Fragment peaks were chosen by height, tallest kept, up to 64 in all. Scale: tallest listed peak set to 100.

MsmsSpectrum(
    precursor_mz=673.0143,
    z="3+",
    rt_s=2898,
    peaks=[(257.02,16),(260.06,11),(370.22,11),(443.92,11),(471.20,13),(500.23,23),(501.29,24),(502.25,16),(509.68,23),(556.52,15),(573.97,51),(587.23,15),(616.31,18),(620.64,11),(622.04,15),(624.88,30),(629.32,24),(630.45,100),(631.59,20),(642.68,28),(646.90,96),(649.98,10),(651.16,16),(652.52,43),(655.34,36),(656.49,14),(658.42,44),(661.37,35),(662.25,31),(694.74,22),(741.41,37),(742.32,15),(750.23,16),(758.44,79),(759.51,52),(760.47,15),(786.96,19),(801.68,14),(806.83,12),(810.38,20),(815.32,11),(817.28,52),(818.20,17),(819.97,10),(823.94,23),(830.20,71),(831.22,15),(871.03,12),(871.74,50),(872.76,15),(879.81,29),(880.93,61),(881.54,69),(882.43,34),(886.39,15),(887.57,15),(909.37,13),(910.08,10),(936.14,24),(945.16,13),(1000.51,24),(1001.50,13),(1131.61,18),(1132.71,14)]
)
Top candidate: [Carbamidomethyl]-AQKDEEKMEIQEIQLK
Chance of being right: 75%
Other contenders: AQK[Carbamidomethyl]DEEKMEIQEIQLK - 5%
Labelled peaks, assuming the first:
758.44 → y6 or b6
880.93 → y14++
817.28 → y13++
573.97 → b9++
871.74 → y7
741.41 → b6-NH3 or y6-NH3
879.81 → b14++
629.32 → b5
936.14 → b15++ or y15-H2O++
1000.51 → y8
501.29 → y4
500.23 → b4
509.68 → b8++
694.74 → b11++ or y11++
1131.61 → y9
257.02 → b2
872.76 → y7 isotope
886.39 → b7
1132.71 → y9 isotope
945.16 → y15++
1001.50 → y8 isotope
815.32 → b13++
443.92 → b7++
370.22 → y3-H2O
260.06 → y2

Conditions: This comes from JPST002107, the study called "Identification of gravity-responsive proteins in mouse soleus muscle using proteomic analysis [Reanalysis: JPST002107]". Sample: Mus musculus. Soleus muscle proteins, apparently split into soluble and insoluble fractions, tryptic digestion, LC-MS/MS data-dependent acquisition on LTQ Orbitrap Elite; Mascot search against UniProt, 1% FDR; label-free quantification in Progenesis. Cleaved with trypsin. The instrument in this experiment was LTQ Orbitrap Elite; ions were fragmented by CID. Fragment masses are of low resolution, good to about 0.5 m/z.